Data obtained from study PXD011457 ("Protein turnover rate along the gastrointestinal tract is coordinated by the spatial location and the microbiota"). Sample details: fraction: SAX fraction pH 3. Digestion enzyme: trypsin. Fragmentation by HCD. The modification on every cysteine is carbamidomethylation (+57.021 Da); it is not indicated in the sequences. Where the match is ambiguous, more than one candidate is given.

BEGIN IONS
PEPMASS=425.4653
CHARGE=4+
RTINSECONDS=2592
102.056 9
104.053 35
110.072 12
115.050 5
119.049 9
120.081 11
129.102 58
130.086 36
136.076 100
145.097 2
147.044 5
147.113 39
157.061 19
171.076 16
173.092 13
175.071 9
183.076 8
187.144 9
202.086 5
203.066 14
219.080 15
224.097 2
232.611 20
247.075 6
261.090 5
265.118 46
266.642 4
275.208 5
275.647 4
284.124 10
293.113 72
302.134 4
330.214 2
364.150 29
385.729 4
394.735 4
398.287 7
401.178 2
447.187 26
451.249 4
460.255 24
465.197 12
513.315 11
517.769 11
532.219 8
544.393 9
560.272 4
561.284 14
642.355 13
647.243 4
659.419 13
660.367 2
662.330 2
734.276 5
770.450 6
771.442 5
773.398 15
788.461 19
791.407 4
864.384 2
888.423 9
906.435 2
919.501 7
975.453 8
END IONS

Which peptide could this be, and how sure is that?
{"YEATISDMEDRLKK": 0.99}

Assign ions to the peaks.
147.113 y1; 275.208 y2; 544.393 y4; 659.419 y5; 330.214 y5^2; 788.461 y6; 394.735 y6^2; 919.501 y7; 460.255 y7^2; 517.769 y8^2; 561.284 y9^2; 293.113 b2; 364.150 b3; 465.197 b4; 129.102 y1-H2O; 130.086 y1-NH3; 770.450 y6-H2O; 771.442 y6-NH3; 385.729 y6-H2O^2; 451.249 y7-H2O^2; 447.187 b4-H2O; 560.272 b5-H2O; 265.118 a2; 145.097 int AT-CO; 173.092 int AT; 175.071 int SD-CO; 203.066 int SD; 219.080 int DM-CO; 247.075 int DM; 261.090 int ME; 284.124 int EAT-H2O; 302.134 int EAT; 398.287 int RLK; 401.178 int EDR; 513.315 int DRLK; 532.219 int MEDR; 102.056 imm(E); 104.053 imm(M); 136.076 imm(Y)

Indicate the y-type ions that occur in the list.
y1, y2, y4, y5, y6, y7, y8 and y9.

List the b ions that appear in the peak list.
b2, b3 and b4.

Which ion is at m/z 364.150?
Ion b3 is the peak at m/z 364.150: the first 3 residues (YEA), charge 1+.

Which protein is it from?
Myosin-14 (Myh14, Q6URW6), residues 1053 to 1066.